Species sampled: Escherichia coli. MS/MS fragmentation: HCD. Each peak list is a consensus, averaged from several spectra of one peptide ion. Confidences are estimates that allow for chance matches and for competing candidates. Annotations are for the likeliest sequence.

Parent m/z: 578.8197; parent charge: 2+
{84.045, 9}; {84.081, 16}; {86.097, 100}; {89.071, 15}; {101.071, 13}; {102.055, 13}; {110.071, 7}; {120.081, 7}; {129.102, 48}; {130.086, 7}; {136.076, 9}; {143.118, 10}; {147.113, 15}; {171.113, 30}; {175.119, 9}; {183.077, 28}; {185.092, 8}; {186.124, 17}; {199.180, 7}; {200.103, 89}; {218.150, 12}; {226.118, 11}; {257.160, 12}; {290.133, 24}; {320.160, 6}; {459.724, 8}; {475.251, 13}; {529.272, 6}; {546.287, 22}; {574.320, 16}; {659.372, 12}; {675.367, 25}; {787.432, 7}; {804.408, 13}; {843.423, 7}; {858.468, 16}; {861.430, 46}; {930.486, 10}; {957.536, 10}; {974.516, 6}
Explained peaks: y3 +PSS (290.133), y5 +GK (475.251), y6 +A (546.287), y7 +I (659.372), y8 +Q (787.432), y9 +A (858.468), y10 +V (957.536), b2 +AQ (200.103), b2-NH3 (183.077), int(VA-CO) (143.118), int(VA) (171.113), int(PS) (185.092), int(GK) (186.124), int(AGK) (257.160), imm Q-NH3 (84.045), imm K-NH3 (84.081), imm L/I (86.097), imm Q (101.071)
Proposed peptides: {"AQVAQIAGKPSS": "99%"}
PTMs: none | Elemental formula: C49H85N15O17 | Monoisotopic mass: 1155.6248 Da | Cleavages seen: 7 of 11 | From protein: Osmotically-inducible putative lipoprotein OsmE (osmE, P0ADB1) | Protein's organism: Escherichia coli